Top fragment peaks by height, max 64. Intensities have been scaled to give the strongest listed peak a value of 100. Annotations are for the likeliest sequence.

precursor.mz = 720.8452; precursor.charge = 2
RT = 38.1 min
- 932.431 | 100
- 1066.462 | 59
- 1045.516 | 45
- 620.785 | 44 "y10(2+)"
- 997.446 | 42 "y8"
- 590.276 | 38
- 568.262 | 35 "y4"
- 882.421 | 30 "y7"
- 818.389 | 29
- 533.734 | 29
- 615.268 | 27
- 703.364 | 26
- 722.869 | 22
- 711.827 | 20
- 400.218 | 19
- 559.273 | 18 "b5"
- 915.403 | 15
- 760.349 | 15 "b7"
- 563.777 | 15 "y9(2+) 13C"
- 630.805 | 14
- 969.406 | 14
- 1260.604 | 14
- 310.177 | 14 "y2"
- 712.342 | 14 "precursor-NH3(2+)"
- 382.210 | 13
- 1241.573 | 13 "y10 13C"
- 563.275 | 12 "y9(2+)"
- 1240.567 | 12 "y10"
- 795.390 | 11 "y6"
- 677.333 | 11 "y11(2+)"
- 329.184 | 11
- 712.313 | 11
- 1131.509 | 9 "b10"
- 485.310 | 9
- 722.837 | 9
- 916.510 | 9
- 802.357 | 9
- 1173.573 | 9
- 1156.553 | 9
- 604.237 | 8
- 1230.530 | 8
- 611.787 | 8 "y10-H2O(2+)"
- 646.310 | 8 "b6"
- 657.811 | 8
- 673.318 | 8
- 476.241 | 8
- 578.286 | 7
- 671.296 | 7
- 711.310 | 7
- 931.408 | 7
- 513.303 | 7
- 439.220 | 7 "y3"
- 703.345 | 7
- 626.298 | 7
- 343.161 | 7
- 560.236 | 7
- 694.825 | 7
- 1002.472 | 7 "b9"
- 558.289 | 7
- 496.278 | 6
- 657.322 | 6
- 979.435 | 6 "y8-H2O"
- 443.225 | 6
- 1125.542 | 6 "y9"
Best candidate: SIDKDSNIEEYK
Confidence in the match: 99%
Calculated mass: 1439.6780 Da
Matched intensity: 33%
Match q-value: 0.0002
Neutral mass: 1439.676 Da

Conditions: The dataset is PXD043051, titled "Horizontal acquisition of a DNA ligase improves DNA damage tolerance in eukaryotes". Organism of origin: Adineta vaga. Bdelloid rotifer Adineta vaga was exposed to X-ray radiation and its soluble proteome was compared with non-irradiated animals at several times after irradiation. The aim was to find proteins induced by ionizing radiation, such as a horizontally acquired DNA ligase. Experimental condition: material: whole animal soluble protein extract. Digested with trypsin. Instrument: timsTOF Pro.